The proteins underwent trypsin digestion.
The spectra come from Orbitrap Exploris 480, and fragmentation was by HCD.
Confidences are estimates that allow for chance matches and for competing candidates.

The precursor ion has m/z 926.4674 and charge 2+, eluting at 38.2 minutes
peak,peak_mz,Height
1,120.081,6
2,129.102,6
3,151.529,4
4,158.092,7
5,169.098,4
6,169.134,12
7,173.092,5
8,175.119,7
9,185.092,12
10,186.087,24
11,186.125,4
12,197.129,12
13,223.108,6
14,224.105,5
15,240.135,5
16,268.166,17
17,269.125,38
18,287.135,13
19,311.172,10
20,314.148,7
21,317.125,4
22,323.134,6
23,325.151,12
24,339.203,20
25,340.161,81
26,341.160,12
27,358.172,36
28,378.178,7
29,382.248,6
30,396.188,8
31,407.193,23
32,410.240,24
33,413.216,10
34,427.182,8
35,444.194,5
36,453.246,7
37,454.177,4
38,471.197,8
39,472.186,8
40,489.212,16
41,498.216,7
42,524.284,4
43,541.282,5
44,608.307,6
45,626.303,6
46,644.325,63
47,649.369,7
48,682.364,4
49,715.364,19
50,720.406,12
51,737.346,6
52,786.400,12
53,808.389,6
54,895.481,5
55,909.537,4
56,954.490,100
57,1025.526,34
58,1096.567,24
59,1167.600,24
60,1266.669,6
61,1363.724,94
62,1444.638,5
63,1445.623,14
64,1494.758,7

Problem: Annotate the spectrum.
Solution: y(6) = 644.325, y(7) +A = 715.364, y(8) +A = 786.400, y(10) +PA = 954.490, y(11) +A = 1025.526, y(12) +A = 1096.567, y(13) +A = 1167.600, y(14) +V = 1266.669, y(15) +P = 1363.724, y(15)^2 = 682.364, y(16) +M = 1494.758, b(2) +NA = 186.087, b(3) +T = 287.135, b(4) +A = 358.172, b(5) +M = 489.212, y(1)-18 = 129.102, b(3)-18 = 269.125, b(4)-18 = 340.161, b(5)-18 = 471.197, b(5)-17 = 472.186, a(2) = 158.092, AP internal = 169.098, PV-28 internal = 169.134, AT internal = 173.092, PV internal = 197.129, AAP internal = 240.135, PVA internal = 268.166, AAAP internal = 311.172, PVAA internal = 339.203, PVAAA internal = 410.240, PAQ[+0.9840]E internal = 427.182

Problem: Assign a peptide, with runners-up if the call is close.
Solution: NATAMPVAAAPAAAPAQ[+0.9840]EAK
Confidence: good
Other candidates: none found

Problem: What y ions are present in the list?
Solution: y6, y7, y8, y10, y11, y12, y13, y14, y15 and y16.

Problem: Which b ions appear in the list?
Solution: b2, b3, b4 and b5.

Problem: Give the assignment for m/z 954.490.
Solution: It is y(10) at m/z 954.490: the last 10 residues (PAAAPAQEAK), charge 1+.

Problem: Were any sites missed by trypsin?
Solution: Zero.